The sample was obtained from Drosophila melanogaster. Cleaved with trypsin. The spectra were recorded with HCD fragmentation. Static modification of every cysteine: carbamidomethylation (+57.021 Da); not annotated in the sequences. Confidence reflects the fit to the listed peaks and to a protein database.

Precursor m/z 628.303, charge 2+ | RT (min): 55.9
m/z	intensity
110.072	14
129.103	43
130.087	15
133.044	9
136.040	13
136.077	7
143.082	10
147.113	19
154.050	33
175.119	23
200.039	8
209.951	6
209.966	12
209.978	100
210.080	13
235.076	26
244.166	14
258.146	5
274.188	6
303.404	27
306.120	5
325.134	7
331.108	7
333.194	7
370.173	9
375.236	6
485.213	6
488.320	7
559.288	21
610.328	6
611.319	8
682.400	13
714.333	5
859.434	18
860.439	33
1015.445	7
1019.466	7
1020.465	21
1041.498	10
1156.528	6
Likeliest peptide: VDDDEGHITVR, strong
Modifications: none
Calculated monoisotopic mass: 1254.5840 Da
Explained intensity: 15%
Cleavages seen: 7 of 10
Protein match: Sulfite oxidase, mitochondrial (shop, Q9VWP4)
Location: 462-472
Taxon: Drosophila melanogaster
Measured neutral mass: 1254.591 Da
Order not fixed by the main ion series: D3-E5, G6-H7
Explained peaks: 110.072 [imm H]; 175.119 [y1]; 274.188 [y2]; 333.194 [y6-NH3(2+)]; 375.236 [y3]; 488.320 [y4]; 682.400 [y6]; 1041.498 [y9]; 1156.528 [y10]